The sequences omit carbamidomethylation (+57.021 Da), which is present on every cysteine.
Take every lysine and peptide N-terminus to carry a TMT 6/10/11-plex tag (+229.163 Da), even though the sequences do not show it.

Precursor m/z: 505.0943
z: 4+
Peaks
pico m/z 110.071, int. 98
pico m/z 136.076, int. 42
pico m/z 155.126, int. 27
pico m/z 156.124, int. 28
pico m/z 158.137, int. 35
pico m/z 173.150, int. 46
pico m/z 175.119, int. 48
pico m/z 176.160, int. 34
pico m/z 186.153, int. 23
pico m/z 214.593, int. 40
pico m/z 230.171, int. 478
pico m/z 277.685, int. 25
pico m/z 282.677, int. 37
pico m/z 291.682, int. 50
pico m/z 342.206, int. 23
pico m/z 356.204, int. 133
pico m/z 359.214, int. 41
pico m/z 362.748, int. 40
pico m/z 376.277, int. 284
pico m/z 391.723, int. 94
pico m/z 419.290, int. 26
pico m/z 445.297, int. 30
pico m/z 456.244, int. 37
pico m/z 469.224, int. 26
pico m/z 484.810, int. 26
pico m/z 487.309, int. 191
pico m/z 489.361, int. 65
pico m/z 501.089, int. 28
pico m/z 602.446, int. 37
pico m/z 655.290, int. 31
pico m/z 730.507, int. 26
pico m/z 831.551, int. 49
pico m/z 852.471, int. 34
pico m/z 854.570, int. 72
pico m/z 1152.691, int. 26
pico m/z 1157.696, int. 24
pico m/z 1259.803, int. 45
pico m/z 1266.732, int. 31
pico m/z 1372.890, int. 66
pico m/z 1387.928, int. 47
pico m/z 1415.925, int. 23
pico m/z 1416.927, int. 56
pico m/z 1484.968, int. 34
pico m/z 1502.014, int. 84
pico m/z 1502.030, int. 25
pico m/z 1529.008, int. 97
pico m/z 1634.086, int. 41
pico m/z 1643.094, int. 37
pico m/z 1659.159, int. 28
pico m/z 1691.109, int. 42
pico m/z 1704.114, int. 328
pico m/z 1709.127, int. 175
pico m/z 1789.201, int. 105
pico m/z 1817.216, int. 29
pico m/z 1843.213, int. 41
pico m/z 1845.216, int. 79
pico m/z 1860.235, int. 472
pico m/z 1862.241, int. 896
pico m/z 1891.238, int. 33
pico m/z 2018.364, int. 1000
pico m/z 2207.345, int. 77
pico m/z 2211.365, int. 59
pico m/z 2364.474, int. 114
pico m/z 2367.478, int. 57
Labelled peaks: cleaved tag (230.171), b1 (359.214), y1 (376.277), y2 (489.361), y3 (602.446), y4 (730.507), y5 (831.551), a6 (1387.928), b6 (1415.925), b7 (1529.008), y8 (1659.159)
Best candidate: ELKKTQLIK
Certainty: probable
Alternative assignments: nothing close
Calculated mass: 2016.3482 Da
Matched intensity: 18%
Source protein: Small ribosomal subunit protein uS7m (MRPS7, Q9Y2R9)
Residues: 67-75
Precursor neutral mass: 2016.348 Da
Residues whose order the peaks leave open: L2-K4

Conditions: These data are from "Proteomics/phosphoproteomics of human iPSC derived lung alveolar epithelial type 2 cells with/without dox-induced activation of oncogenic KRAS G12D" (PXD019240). Sample origin: Homo sapiens. Conditions of this sample: strain: iPSC line with NKX2-1 GFP and SFTPC tdTomato reporters; material: iPSC-derived alveolar epithelial type 2 cells; genotype: doxycycline-inducible KRAS G12D in AAVS1; extract: whole proteome; tmt mix: doxycycline vs vehicle. Digestion protease: trypsin. Spectra from Q Exactive HF-X. Processing: isotope clusters collapsed and converted to charge 1; other peaks left as measured.